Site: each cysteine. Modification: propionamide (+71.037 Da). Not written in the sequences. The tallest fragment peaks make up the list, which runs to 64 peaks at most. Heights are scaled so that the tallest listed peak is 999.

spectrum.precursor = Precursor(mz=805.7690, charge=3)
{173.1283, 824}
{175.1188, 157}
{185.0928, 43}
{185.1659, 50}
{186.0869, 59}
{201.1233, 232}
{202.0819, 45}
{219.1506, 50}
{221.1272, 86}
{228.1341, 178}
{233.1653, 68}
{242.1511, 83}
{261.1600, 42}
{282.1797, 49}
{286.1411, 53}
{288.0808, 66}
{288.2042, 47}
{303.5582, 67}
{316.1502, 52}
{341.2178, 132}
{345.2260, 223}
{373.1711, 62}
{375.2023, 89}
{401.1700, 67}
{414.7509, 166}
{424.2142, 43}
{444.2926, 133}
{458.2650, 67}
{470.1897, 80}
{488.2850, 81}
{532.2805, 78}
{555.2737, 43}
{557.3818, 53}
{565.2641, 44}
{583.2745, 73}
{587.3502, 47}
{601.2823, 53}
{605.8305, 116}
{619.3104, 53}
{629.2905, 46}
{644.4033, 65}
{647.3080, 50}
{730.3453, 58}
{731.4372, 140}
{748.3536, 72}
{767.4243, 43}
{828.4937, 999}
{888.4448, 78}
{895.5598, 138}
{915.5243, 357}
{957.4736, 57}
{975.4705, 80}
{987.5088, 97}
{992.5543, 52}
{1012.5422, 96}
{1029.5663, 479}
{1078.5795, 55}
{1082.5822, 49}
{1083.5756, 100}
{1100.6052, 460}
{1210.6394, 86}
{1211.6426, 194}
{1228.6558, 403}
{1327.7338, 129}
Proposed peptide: SIDN[+0.9840]GIFVQLVQANSPSSLVGLR, probability 95%
Modified residues: deamidation on N4
Elemental formula: C106H175N29O35
Calculated monoisotopic mass: 2414.2805 Da
Explained intensity: 83%
Bonds covered: 18 of 22
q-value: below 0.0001
From protein: Syndecan binding protein (SDCBP, A0AAA9SP21)
Position in protein: 193-215
Protein's organism: Bos taurus
Order not shown by the fragments: S1-I2, N4-I6, V8-Q9
Matched peaks: a_2 at 173.1283, y_1 at 175.1188, int(SP) at 185.0928, int(AN) at 186.0869, b_2 at 201.1233, int(NS) at 202.0819, int(VQ) at 228.1341, int(IF-CO) at 233.1653, int(QL) at 242.1511, int(IF) at 261.1600, int(N[+0.9840]GI) at 286.1411, int(DN[+0.9840]G) at 288.0808, y_2 at 288.2042, b_3 at 316.1502, int(VQL) at 341.2178, y_3 at 345.2260, int(FVQ) at 375.2023, y_8²⁺ at 414.7509, y_4 at 444.2926, y_9²⁺ at 458.2650, b_5-H2O at 470.1897, int(IFVQ) at 488.2850, y_5 at 557.3818, b_6-H2O at 583.2745, b_6 at 601.2823, y_12-H2O²⁺ at 605.8305, y_6 at 644.4033, b_7-H2O at 730.3453, y_7 at 731.4372, b_7 at 748.3536, y_8 at 828.4937, y_9 at 915.5243, b_9-H2O at 957.4736, b_9 at 975.4705, y_10-NH3 at 1012.5422, y_10 at 1029.5663, y_11-NH3 at 1083.5756, y_11 at 1100.6052, y_12-NH3 at 1211.6426, y_12 at 1228.6558, y_13 at 1327.7338

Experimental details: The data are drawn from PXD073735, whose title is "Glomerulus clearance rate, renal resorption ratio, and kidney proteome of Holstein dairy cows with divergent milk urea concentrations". In terms of species, the sample is from Bos taurus. Recorded for this sample: strain: German Holstein; material: kidney cortex and medulla; medium: total mixed ration, 15% crude protein. The peptides come from proteins digested with trypsin. Measurements were performed with Q Exactive HF as the instrument.